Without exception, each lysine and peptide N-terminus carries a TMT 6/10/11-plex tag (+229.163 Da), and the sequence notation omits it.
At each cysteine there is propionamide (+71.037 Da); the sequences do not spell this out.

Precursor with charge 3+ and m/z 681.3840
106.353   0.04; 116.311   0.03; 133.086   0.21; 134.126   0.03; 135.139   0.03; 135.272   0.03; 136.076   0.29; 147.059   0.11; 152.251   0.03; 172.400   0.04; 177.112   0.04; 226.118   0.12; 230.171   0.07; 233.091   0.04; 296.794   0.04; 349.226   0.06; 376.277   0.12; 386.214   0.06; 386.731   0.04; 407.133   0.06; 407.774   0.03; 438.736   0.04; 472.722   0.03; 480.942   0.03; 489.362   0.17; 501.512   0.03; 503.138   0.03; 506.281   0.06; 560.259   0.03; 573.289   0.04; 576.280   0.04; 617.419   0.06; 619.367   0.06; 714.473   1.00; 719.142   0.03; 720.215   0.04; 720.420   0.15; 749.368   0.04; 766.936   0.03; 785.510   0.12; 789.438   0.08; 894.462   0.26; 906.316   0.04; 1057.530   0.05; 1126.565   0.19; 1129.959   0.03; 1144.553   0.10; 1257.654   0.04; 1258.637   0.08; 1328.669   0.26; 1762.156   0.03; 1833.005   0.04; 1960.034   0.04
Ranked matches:
1) FELTCYSLAPQIK | 0.99
PTMs: only the fixed ones
Chemical formula: C89[13C]8H154N18[15N]2O25S
Theoretical neutral mass: 2041.1324 Da
Error: -1.1 ppm
Cleavages seen: 11 of 12
Protein match: Argininosuccinate synthase (Ass1, P16460)
Organism: Mus musculus
Stretches of unproven order: F1-E2
What each peak is:
  714.473 y(4)
  136.076 imm Y
  1328.669 b(9)
  894.462 b(5)
  489.362 y(2)
  720.420 b(4)
  785.510 y(5)
  376.277 y(1)
  226.118 internal PQ
  1144.553 b(7)
  230.171 whole tag
  617.419 y(3)
  619.367 b(3)
  349.226 y(4)-NH3^2
  506.281 b(2)
  1057.530 b(6)
  1257.654 b(8)

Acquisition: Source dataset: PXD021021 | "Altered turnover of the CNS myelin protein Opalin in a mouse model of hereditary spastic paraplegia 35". The specimen is from Mus musculus. Proteolysis was carried out with trypsin. The mass spectrometer was LTQ Orbitrap Velos. Note that fragments of known charge are reported as if singly charged.